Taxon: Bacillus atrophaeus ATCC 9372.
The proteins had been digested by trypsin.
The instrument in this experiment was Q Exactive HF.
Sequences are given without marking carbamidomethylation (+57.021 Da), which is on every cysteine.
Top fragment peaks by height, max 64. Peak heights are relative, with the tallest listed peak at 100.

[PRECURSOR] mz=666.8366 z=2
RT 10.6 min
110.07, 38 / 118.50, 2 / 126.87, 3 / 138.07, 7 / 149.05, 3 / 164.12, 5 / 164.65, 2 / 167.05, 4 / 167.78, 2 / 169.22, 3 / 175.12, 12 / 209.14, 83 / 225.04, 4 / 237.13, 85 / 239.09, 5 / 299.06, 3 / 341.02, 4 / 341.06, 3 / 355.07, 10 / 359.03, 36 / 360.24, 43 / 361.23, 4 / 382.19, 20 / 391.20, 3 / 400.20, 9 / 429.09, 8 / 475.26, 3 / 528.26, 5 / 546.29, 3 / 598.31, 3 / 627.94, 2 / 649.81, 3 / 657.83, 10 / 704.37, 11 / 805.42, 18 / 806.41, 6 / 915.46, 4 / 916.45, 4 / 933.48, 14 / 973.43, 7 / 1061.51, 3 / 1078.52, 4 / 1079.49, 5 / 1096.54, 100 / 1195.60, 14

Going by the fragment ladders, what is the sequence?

The precursor m/z of 666.8366 at charge 2+ translates to a neutral mass of 1331.659 Da.

y series, reading in from the C-terminus, initial value water plus a proton (19.018):
y1 175.12: +156.10 = R
y3 360.24: +185.12 = perhaps G + K (order unknown)
y4 475.26: +115.02 = tentatively D
y5 546.29: +71.03 = A
y7 704.37: +158.08 = perhaps A + S, or G + T (order unknown)
y8 805.42: +101.05 = T
y9 933.48: +128.06 = Q
y10 1096.54: +163.06 = Y
y11 1195.60: +99.06 = V
Step from the final y ion to the whole peptide (MH+): 137.07 = H

b-ion series, N-terminus onward, starting at 1.007 (a proton):
b2 237.13: +236.12 = perhaps H + V (order unknown)
b3 400.20: +163.07 = Y
b4 528.26: +128.06 = Q
b? 973.43: +445.17 = a gap, left open
MH+ - H2O - last b ion: 341.23 = a gap, left open

These steps get as far as HVYQT(158.08 Da)A(115.02 Da)(185.12 Da)R, leaving the gaps open.

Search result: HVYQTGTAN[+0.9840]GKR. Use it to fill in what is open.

The gap of 158.08 is GT, calculated 158.069.
The gap of 115.02 is N[+0.9840], calculated 115.027.
The gap of 185.12 is GK, calculated 185.116.
The peptide's calculated mass is 1331.658 Da.

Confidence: 0.99
Ions assigned: {"y10": 1096.54, "b2": 237.13, "a2": 209.14, "y3": 360.24, "Imm-H": 110.07, "b3-18": 382.19, "y8": 805.42, "y9": 933.48, "y11": 1195.60, "y1": 175.12, "y7": 704.37, "parent-18^2": 657.83, "b3": 400.20, "b9": 973.43, "b4": 528.26, "y10-18": 1078.52, "y9-17": 916.45, "y9-18": 915.46, "internal-VYQ": 391.20, "y5": 546.29, "y11^2": 598.31, "y4": 475.26}